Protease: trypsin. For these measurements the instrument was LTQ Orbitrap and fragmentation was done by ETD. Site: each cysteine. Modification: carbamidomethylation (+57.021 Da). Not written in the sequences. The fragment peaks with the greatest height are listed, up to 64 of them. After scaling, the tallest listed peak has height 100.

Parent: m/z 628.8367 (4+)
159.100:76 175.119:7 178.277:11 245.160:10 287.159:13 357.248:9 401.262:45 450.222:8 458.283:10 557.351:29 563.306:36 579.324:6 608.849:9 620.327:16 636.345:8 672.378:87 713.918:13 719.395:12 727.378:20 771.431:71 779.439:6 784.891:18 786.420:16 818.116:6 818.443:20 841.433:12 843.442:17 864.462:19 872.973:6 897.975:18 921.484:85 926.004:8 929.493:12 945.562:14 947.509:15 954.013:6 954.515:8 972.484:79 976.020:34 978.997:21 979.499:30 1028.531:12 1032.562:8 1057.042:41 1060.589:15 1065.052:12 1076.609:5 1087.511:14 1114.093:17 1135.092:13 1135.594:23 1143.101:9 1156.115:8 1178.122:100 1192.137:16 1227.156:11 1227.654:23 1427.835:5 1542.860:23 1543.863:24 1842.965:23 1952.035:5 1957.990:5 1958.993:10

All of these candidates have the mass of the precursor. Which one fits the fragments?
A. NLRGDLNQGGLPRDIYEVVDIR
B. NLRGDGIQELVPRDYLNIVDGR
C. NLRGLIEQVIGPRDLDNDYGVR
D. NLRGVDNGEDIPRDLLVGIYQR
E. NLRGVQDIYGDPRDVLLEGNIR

D

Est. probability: 99%
Peaks accounted for: y1 175.119; y4 579.324; y5 636.345; y9 1076.609; z1 159.100; z2 287.159; z3 450.222; z4 563.306; z5 620.327; z6 719.395; z8 945.562; z9 1060.589; z10^2 608.849; z12^2 713.918; z13^2 771.431; z15^2 864.462; z16^2 921.484; z17^2 978.997; z18^2 1028.531; z19^2 1057.042; z20^2 1135.092; c2 245.160; c3 401.262; c4 458.283; c5 557.351; c6 672.378; c7 786.420; c8 843.442; c9 972.484; c10 1087.511; c13^2 727.378; c14^2 784.891; c15^2 841.433; c16^2 897.975; c17^2 947.509; c18^2 976.020; c19^2 1032.562; c20^2 1114.093; c21^2 1178.122; z12+1 1427.835; z13+1 1542.860; z16+1 1842.965; z17+1 1957.990; z17^2 isotope 979.499; z20^2 isotope 1135.594; z13+1 isotope 1543.863; z17+1 isotope 1958.993